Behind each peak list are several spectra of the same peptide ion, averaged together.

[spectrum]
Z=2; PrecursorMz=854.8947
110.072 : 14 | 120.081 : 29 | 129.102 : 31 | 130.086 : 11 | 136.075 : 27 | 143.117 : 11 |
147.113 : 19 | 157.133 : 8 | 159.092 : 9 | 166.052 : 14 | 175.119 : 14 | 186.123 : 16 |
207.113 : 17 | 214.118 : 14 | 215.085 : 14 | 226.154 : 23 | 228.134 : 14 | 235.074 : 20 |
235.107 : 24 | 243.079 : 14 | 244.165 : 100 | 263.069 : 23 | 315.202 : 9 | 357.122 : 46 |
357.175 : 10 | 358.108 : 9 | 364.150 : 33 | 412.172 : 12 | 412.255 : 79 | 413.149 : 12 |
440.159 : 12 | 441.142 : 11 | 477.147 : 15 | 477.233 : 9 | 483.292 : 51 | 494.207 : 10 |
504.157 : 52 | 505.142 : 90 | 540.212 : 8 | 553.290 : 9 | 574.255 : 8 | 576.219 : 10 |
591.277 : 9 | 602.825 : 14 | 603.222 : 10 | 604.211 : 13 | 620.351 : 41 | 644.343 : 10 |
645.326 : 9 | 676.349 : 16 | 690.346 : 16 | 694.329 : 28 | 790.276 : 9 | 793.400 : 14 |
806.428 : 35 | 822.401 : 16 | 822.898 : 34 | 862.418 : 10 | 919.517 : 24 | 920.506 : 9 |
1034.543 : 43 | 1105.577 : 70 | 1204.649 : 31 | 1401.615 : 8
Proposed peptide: C[+39.9949]VN[+0.9840]M[+15.9949]VADLWHAPAPK
Est. probability: 0.99
Mods: cyclised carbamidomethylation on C1, deamidation on N3 and oxidation on M4
Theoretical neutral mass: 1707.7749 Da
Share of listed intensity explained: 65%
Bonds covered: 13 of 14
Fragment annotation: 110.072: immonium H; 129.102: y1-18; 130.086: y1-17; 147.113: y1; 159.092: immonium W; 215.085: a2; 226.154: y2-18; 235.074: int(N[+0.9840]M[+15.9949]-28); 243.079: b2; 244.165: y2; 263.069: int(N[+0.9840]M[+15.9949]); 315.202: y3; 358.108: b3; 412.255: y4; 441.142: b4-64; 477.147: a4; 483.292: y5; 505.142: b4; 540.212: b5-64; 553.290: y10^2+; 576.219: a5; 602.825: y11^2+; 604.211: b5; 620.351: y6; 644.343: y12-64^2+; 676.349: y12^2+; 790.276: b7; 806.428: y7; 822.898: prec-64^2+; 919.517: y8; 920.506: y8 M+1; 1034.543: y9; 1105.577: y10; 1204.649: y11; 1401.615: b13-64

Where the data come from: The sample was taken from Escherichia coli. Dissociation method: HCD.